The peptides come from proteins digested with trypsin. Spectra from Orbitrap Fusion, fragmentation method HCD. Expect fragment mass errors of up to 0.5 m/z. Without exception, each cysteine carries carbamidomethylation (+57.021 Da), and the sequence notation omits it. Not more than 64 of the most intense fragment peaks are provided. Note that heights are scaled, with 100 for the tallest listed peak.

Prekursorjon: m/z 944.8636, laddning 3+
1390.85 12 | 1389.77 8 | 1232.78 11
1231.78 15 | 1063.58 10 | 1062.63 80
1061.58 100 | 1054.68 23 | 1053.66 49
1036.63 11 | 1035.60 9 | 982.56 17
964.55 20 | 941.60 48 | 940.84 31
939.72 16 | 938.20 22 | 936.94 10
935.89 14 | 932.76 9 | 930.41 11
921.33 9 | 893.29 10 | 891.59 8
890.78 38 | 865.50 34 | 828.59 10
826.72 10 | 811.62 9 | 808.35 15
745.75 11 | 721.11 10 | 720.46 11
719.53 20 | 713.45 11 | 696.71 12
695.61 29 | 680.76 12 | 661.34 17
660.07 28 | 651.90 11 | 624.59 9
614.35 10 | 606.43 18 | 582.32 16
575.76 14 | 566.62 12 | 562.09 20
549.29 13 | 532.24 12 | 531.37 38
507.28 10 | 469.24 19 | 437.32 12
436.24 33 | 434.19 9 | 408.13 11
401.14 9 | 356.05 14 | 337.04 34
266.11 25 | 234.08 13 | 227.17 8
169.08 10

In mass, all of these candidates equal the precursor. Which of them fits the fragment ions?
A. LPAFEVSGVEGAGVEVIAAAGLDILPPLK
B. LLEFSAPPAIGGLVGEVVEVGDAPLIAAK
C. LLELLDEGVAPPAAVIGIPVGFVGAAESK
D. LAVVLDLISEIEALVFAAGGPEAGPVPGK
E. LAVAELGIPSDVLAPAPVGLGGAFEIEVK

Choice C, LLELLDEGVAPPAAVIGIPVGFVGAAESK.

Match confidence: 0.99
Peak labels: {"1061.58": "y11", "1062.63": "y11 13C", "1053.66": "b10", "531.37": "y11^2", "890.78": "y19^2", "865.50": "y9", "695.61": "b14^2", "1054.68": "b10 13C", "964.55": "y10", "469.24": "b4", "982.56": "b9", "661.34": "y7", "582.32": "b5", "1231.78": "y13", "808.35": "y8", "356.05": "b3", "234.08": "y2", "1232.78": "y13 13C", "1035.60": "b10-18", "434.19": "y4", "227.17": "b2", "1389.77": "b14"}